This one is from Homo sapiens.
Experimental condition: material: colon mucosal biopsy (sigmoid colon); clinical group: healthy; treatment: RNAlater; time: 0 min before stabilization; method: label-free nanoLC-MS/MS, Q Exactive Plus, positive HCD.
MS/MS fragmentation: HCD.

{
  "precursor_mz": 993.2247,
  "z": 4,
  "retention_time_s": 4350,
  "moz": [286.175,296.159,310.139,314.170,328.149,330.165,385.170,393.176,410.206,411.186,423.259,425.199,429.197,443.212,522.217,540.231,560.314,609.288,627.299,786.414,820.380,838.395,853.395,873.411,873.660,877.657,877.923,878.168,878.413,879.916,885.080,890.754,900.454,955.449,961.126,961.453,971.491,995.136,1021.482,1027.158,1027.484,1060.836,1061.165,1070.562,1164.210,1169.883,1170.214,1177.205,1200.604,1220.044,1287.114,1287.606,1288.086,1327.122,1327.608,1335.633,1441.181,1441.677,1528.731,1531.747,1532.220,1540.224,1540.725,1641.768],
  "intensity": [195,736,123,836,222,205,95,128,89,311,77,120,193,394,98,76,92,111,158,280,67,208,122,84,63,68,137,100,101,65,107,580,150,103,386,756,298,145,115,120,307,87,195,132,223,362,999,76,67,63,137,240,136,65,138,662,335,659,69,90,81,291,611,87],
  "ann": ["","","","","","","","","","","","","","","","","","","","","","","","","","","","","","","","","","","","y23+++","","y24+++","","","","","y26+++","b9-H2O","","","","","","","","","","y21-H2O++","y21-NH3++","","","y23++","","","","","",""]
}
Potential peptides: {"[Carbamyl]-KRGFQEVVTPNIFNSRLWMTSGHWQHYSENMF": "60%"}
Measured neutral mass: 3968.870 Da